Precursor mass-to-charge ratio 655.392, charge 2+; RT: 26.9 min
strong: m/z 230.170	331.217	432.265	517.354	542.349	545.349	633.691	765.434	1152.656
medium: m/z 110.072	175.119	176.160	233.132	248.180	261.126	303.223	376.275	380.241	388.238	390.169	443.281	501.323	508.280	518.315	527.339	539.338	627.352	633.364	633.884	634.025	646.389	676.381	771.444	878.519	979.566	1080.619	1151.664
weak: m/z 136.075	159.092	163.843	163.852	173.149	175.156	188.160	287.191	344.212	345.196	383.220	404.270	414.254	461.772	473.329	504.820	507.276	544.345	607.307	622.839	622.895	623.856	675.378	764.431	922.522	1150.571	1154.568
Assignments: 376.275 y_1 +K[TMT6plex]; 539.338 y_2 +Y; 765.434 y_4 +PE; 383.220 y_4^2; 878.519 y_5 +I; 979.566 y_6 +T; 331.217 b_1 +[TMT6plex]-T; 432.265 b_2 +T; 545.349 b_3 +I; 771.444 b_5 +PE; 414.254 b_2-H2O; 527.339 b_3-H2O; 303.223 a_1; 404.270 a_2; 517.354 a_3; 646.389 p-H2O^2; 390.169 PEY internal; 136.075 immonium Y; 230.170 whole tag
Sequences that fit:
  [TMT6plex]-TTIPEYK[TMT6plex] [95%]
Modifications: a TMT 6/10/11-plex tag on the N-terminus and a TMT 6/10/11-plex tag on K7 | Calculated mass: 1308.7695 Da | Share of listed intensity explained: 56% | Backbone bonds with an ion: 5 of 6 | Taxon: Oceanidesulfovibrio marinus | Termini: one end was not made by the enzyme | Residues the ladder does not order: P4-E5

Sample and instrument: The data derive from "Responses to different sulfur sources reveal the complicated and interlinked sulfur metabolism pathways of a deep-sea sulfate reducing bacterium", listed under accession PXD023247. Sample: Oceanidesulfovibrio marinus. Recorded for this sample: run type: fraction series; strain: CS1; material: cells. Digestion: trypsin. Fragmentation: HCD; instrument: Q Exactive Plus.